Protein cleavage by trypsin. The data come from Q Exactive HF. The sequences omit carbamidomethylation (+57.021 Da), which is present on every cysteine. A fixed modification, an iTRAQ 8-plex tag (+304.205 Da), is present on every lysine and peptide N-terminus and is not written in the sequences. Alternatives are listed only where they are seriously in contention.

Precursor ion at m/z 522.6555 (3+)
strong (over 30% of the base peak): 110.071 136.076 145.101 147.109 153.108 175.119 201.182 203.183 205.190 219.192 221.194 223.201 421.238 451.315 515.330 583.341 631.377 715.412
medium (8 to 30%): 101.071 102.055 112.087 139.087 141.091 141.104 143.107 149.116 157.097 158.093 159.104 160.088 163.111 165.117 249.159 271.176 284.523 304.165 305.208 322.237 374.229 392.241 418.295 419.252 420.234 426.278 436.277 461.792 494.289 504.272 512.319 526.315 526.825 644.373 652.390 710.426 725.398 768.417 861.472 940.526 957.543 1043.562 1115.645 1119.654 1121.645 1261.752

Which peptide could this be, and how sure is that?
NKAENLLR 99%

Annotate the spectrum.
- Imm-E, 102.055
- Imm-R-NH3, 112.087
- y1-NH3, 158.093
- y1, 175.119
- y2-NH3, 271.176
- b1, 419.252
- b2 2+, 426.278
- b3 2+, 461.792
- y4, 515.330
- b4 2+, 526.315
- b5 2+, 583.341
- b6-NH3 2+, 631.377
- y5, 644.373
- y6, 715.412
- b6-NH3, 1261.752

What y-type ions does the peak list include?
y1, y4, y5 and y6.

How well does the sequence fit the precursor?
The error is -4.1 ppm relative to the theoretical m/z of 522.6576.